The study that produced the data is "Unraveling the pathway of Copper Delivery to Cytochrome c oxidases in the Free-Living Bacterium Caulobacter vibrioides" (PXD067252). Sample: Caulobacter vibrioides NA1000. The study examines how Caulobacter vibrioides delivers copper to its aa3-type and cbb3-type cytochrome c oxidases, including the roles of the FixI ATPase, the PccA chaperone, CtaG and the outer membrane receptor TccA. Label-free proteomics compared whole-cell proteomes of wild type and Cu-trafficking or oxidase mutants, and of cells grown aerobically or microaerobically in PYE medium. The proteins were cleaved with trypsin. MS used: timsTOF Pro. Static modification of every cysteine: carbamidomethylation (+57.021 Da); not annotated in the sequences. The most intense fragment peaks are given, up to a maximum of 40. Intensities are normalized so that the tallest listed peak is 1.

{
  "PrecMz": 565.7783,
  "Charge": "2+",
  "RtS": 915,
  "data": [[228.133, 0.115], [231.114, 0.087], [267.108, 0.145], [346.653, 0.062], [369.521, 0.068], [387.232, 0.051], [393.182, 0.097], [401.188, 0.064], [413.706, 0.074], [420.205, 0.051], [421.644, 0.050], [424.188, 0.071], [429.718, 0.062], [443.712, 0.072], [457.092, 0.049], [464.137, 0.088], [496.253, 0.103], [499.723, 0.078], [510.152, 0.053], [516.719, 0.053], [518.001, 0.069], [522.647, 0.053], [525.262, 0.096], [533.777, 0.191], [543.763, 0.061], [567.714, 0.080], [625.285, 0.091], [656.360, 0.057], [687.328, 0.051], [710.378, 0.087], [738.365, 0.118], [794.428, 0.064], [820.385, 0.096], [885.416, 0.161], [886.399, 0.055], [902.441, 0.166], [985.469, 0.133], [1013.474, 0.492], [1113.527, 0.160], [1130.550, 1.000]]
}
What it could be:
1. TKEHEIM[Oxidation]QV (confidence 0.99)
PTMs: oxidation on M7; Molecular formula: C47H79N13O17S; Intensity explained: 41%; From protein: Ribosome-recycling factor (frr, B8GWS0); Protein positions: 180-188; Taxon: Caulobacter vibrioides
Ion assignments: 393.182 y3; 496.253 b4; 885.416 b7; 1013.474 b8; 228.133 y2-H2O; 1130.550 precursor